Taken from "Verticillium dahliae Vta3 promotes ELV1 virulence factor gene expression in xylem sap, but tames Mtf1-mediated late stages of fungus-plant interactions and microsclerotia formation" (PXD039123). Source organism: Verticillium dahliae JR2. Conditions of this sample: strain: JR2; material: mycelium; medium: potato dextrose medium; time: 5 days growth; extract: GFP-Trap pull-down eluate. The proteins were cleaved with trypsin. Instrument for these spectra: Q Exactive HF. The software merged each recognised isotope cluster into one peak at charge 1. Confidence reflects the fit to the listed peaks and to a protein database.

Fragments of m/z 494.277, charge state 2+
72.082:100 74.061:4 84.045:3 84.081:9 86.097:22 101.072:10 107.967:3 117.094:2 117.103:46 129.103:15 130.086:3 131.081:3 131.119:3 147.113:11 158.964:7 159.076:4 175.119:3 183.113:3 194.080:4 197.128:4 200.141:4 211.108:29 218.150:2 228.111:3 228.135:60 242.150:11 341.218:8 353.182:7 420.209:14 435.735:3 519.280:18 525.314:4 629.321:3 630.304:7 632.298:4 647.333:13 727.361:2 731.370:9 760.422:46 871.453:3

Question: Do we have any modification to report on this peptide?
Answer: Nope.

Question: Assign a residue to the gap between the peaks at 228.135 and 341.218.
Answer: For a gap of 113.083, the match is leucine or isoleucine (L/I), with residue mass 113.084.

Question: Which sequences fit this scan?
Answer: VQLQVDSAK
Reliability: secure

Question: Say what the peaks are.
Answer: 147.11: y1; 218.15: y2; 420.21: y4; 519.28: y5; 647.33: y6; 760.42: y7; 228.14: b2; 341.22: b3; 129.10: y1-H2O; 130.09: y1-NH3; 629.32: y6-H2O; 630.30: y6-NH3; 871.45: y8-NH3; 435.74: y8-H2O^2; 211.11: b2-NH3; 200.14: a2; 131.08: int SA-CO; 159.08: int SA; 242.15: int QL; 72.08: V immonium; 84.05: Q-NH3 immonium; 84.08: K-NH3 immonium; 86.10: L/I immonium; 101.07: Q immonium

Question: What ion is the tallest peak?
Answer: It is V immonium at m/z 72.082: the immonium ion of valine.

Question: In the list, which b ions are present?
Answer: b2 and b3.

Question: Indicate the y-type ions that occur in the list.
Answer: y1, y2, y4, y5, y6 and y7.

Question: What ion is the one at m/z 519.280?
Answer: m/z 519.280 is assigned as y5, that is, the last 5 residues (VDSAK), charge 1+.